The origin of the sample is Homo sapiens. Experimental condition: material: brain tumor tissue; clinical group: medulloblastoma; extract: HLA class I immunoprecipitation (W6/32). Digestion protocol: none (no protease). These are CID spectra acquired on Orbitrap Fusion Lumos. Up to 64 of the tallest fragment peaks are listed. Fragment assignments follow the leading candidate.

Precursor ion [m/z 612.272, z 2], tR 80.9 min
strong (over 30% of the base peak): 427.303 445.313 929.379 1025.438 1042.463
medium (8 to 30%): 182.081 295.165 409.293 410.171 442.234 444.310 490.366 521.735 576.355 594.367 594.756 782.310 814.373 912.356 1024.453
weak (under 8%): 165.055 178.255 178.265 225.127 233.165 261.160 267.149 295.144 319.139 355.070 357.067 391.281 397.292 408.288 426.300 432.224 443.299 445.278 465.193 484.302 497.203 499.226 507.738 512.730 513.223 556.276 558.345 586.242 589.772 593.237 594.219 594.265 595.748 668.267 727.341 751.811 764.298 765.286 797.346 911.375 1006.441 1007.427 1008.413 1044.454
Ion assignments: 182.08: y1, 233.17: internal FL-CO, 261.16: internal FL, 267.15: a2, 295.14: b2, 295.17: y2, 319.14: internal GNF, 410.17: b3, 432.22: internal GNFL, 442.23: y3, 497.20: b4, 556.28: y4, 593.24: b5-H2O, 594.22: b5-NH3, 668.27: b6, 727.34: y6, 764.30: b7-H2O, 765.29: b7-NH3, 782.31: b7, 797.35: y7-NH3, 814.37: y7, 911.38: b8-H2O, 912.36: b8-NH3, 929.38: b8, 1024.45: b9-H2O, 1025.44: b9-NH3, 1042.46: b9
Possible peptides:
* FFDSNGNFLY	0.99
PTMs: none
Elemental formula: C59H74N12O17
Cleavages seen: 7 of 9
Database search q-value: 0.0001
Protein match: Neugrin (NGRN, Q9NPE2)
Location: 280-289
Species: Homo sapiens
Measured neutral mass: 1222.529 Da
Order taken from the database: N5-G6